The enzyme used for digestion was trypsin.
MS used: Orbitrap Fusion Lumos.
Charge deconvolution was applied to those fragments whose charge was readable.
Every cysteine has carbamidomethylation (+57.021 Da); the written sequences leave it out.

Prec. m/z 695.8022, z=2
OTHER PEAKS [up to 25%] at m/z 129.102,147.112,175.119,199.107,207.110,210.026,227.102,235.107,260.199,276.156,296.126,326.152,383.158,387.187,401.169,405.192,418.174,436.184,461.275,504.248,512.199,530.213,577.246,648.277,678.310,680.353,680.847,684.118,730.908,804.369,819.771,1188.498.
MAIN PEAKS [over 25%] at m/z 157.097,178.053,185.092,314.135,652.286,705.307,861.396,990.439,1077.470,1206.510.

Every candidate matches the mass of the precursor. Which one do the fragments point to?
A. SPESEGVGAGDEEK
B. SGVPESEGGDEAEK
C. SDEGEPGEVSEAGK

Selected: A, SPESEGVGAGDEEK. A count of matched b and y ions gives 16 for A, 5 for B and 2 for C.

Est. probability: 99%
Ion assignments:
y1 147.112
y2 276.156
y3 405.192
y5 577.246
y6 648.277
y7 705.307
y8 804.369
y9 861.396
y10 990.439
y11 1077.470
y12 1206.510
y13 2+ 652.286
b2 185.092
b3 314.135
b4 401.169
b5 530.213
y1-H2O 129.102
y3-H2O 387.187
y12-H2O 1188.498
b3-H2O 296.126
b4-H2O 383.158
b5-H2O 512.199
a2 157.097
int PE-CO 199.107
int PE 227.102